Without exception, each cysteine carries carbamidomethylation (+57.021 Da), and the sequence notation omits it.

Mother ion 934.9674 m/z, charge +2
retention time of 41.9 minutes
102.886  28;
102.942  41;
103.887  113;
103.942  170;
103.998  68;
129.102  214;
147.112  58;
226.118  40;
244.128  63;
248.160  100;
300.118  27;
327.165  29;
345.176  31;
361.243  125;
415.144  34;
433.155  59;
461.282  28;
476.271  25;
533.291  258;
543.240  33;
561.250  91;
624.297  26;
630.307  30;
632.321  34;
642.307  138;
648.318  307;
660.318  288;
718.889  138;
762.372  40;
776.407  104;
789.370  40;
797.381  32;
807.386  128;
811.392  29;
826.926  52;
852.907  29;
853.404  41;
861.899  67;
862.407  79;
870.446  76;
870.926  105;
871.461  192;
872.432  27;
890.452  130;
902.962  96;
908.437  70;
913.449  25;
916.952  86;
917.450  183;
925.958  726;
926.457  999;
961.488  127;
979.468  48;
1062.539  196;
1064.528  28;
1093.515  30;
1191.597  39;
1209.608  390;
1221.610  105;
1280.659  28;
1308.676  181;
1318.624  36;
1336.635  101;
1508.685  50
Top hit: ESTDKVFTANKNGDLTK via the M+1 peak
Conf.: 0.90
Mods: none
Theoretical neutral mass: 1866.9323 Da
Explained intensity: 56%
Observed mass: 1867.920 Da (M+1 peak)
Order not fixed by the main ion series: E1-D4
What each peak is: 129.102 [y(1)-H2O], 147.112 [y(1)], 248.160 [y(2)], 300.118 [b(3)-H2O], 327.165 [int(TDK-H2O)], 345.176 [int(TDK)], 361.243 [y(3)], 415.144 [b(4)-H2O], 433.155 [b(4)], 476.271 [y(4)], 533.291 [y(5)], 543.240 [b(5)-H2O], 561.250 [b(5)], 630.307 [y(6)-NH3], 632.321 [a(6)], 642.307 [b(6)-H2O], 660.318 [b(6)], 789.370 [b(7)-H2O], 807.386 [b(7)], 852.907 [b(16)-NH3++], 853.404 [b(16)-NH3++ isotope], 871.461 [y(8)-H2O], 908.437 [b(8)], 925.958 [precursor-NH3++], 926.457 [precursor-NH3++ isotope], 979.468 [b(9)], 1093.515 [b(10)], 1191.597 [y(11)-NH3], 1221.610 [b(11)], 1318.624 [b(12)-NH3]

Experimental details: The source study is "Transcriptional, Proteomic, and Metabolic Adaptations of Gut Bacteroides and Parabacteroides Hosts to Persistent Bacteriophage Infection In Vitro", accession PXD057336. Cleavage enzyme: trypsin. How were the spectra acquired? On Orbitrap Exploris 480, using HCD.